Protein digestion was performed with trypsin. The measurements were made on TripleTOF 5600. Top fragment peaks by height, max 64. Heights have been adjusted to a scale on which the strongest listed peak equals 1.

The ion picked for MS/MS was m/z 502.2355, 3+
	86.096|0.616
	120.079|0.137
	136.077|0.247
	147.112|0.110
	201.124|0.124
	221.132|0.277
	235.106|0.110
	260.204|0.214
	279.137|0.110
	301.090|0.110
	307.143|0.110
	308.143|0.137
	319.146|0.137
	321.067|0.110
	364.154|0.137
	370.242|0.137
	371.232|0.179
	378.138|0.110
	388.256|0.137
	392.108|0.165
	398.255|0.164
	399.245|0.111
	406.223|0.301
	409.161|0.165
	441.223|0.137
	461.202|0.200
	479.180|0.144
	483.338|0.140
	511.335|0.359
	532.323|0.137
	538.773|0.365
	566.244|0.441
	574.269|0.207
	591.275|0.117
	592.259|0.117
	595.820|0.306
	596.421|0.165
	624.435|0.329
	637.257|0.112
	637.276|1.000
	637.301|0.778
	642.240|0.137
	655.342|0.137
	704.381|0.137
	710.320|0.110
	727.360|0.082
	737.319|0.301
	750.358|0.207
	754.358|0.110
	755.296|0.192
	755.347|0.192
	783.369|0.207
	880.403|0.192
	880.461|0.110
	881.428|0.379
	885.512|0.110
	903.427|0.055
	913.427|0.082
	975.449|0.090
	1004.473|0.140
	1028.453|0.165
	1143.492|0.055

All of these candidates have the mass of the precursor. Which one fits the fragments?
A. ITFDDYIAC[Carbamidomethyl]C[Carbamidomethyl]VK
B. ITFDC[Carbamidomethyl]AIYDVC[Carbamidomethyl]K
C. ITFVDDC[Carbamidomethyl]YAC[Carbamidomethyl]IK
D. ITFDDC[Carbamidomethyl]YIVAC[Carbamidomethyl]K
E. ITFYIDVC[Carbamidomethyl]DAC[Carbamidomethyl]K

Best fit: A

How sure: 99%
Ion assignments:
86.10 → imm(L/I)
120.08 → imm(F)
136.08 → imm(Y)
147.11 → y1
319.15 → y5 2+
392.11 → int AC[Carbamidomethyl]C[Carbamidomethyl]
479.18 → int TFDD
566.24 → y4
592.26 → b5
637.26 → y10-NH3 2+
637.28 → y5
737.32 → b6-H2O
750.36 → y6
913.43 → y7
1028.45 → y8
1143.49 → y9